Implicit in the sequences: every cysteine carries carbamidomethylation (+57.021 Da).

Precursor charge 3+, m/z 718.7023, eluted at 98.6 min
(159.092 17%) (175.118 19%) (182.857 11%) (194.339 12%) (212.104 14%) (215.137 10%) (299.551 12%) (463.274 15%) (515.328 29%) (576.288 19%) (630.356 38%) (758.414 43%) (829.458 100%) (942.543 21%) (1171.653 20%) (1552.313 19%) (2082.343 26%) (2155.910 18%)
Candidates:
  GTSTFDGFGIASAIAQDILNR: high
Calculated mass: 2153.0753 Da
Error: +4.5 ppm
Intensity explained: 61%
Cleavages seen: 7 of 20
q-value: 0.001
Residues the ladder does not order: G1-I10, A11-A13, I18-N20
Annotated peaks: [(175.118, "y1"), (515.328, "y4"), (630.356, "y5"), (758.414, "y6"), (829.458, "y7"), (942.543, "y8"), (1171.653, "y11")]

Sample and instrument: For digestion, trypsin was used. Fragmentation mode: HCD.